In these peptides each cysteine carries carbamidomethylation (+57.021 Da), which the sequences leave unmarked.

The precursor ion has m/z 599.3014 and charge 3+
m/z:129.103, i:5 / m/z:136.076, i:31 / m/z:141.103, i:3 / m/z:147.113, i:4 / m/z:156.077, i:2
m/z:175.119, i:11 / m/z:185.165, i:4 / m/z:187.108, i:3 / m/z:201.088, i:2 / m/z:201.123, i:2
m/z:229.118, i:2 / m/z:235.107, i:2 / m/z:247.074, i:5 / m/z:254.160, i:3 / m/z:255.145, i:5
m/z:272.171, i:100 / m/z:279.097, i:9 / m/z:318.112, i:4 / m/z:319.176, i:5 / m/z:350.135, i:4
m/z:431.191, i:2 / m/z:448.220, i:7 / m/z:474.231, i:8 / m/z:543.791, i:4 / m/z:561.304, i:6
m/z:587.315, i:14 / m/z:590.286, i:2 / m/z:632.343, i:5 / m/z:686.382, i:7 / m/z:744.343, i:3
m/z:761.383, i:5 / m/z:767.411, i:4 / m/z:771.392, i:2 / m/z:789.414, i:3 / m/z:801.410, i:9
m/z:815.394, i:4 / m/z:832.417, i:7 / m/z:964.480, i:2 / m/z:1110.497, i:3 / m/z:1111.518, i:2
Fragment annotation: [(175.12, "y1 +R"), (272.17, "y2 +P"), (474.23, "y4 +SD"), (587.32, "y5 +L"), (686.38, "y6 +V"), (801.41, "y7 +D"), (964.48, "y8 +Y"), (319.18, "b2 +[Carbamyl]-FK"), (448.22, "b3 +E"), (561.30, "b4 +I"), (632.34, "b5 +A"), (761.38, "b6 +E"), (832.42, "b7 +A"), (254.16, "y2-H2O"), (255.15, "y2-NH3"), (431.19, "b3-NH3"), (815.39, "b7-NH3"), (201.09, "AE internal"), (201.12, "LS internal"), (235.11, "AY internal"), (279.10, "YD internal"), (350.14, "AYD internal"), (136.08, "Y immonium")]
Interpretation: [Carbamyl]-FKEIAEAYDVLSDPR
Confidence in the match: almost certain
PTMs: carbamylation on the N-terminus
Molecular formula: C80H122N20O27
Calculated mass: 1794.8788 Da
Cleavages seen: 12 of 14
From protein: DnaJ homolog subfamily B member 1 (DNAJB1, P25685)
Order not shown by the fragments: F1-K2, S12-D13

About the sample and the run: Species: Homo sapiens. Sample details: strain: LoVo. Enzyme used for proteolysis: trypsin. The fragmentation method was HCD.